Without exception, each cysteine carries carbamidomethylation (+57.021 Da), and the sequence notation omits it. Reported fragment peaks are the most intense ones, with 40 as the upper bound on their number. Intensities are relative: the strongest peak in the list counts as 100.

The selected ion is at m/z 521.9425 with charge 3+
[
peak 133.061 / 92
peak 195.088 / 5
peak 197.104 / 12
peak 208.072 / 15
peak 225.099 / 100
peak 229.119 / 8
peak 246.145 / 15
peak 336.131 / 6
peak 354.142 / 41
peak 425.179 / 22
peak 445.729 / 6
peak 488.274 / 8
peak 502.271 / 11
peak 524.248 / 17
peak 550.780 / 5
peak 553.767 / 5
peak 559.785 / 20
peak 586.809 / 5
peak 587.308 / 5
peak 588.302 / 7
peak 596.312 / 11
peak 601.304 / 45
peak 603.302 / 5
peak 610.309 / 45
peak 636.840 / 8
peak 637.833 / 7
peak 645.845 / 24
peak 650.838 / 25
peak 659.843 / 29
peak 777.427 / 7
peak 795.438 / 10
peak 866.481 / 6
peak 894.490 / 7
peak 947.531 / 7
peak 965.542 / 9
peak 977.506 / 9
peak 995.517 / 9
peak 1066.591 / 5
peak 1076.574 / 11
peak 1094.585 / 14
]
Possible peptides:
- SHEAVKTHIDTVIN, 99%
Calculated mass: 1562.8053 Da
Precursor mass error: +0.3 ppm
Explained intensity: 72%
Backbone bonds with an ion: 10 of 13
Source protein: AP-2 complex subunit alpha-1 (AP2A1, O95782)
Taxon: Homo sapiens
Termini: one end was not made by the enzyme
Marked peaks: 133.061 -> y1 | 197.104 -> a2 | 225.099 -> b2 | 229.119 -> y2-NH3 | 246.145 -> y2 | 336.131 -> b3-H2O | 354.142 -> b3 | 425.179 -> b4 | 445.729 -> b8²⁺ | 502.271 -> b9²⁺ | 524.248 -> b5 | 550.780 -> b10-H2O²⁺ | 559.785 -> b10²⁺ | 601.304 -> b11-H2O²⁺ | 610.309 -> b11²⁺ | 650.838 -> b12-H2O²⁺ | 659.843 -> b12²⁺

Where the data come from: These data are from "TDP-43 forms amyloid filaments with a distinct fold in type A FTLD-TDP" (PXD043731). Sampled organism(s): Homo sapiens. Protease used: chymotrypsin. Instrument: Orbitrap Eclipse (fragmentation by HCD).